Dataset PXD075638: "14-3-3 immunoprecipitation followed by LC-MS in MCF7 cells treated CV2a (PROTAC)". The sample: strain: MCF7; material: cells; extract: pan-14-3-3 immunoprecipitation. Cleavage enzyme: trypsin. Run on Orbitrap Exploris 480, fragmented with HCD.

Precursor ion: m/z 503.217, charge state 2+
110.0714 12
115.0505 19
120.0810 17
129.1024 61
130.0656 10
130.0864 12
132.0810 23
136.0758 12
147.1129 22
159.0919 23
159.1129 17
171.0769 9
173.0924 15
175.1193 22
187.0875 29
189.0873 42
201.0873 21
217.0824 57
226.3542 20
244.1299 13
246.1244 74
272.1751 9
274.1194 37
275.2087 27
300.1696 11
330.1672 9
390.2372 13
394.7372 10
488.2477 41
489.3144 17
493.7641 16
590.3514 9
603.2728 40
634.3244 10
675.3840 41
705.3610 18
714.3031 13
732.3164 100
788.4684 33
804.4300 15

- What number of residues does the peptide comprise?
  8 amino acid residues.

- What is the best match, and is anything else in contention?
  SWEDSPER
Certainty: 0.99

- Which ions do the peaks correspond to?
  * 159.0919 = imm. W
* 175.1193 = y1
* 246.1244 = a2
* 274.1194 = b2
* 488.2477 = y4
* 603.2728 = y5
* 714.3031 = y6-H2O
* 732.3164 = y6
Probable co-eluting peptide: SELWVDKK, charge 2, m/z 502.77; its peaks: y1 147.1129, b2 217.0824, y2 275.2087, b3 330.1672, y3 390.2372, y5 675.3840, y6 788.4684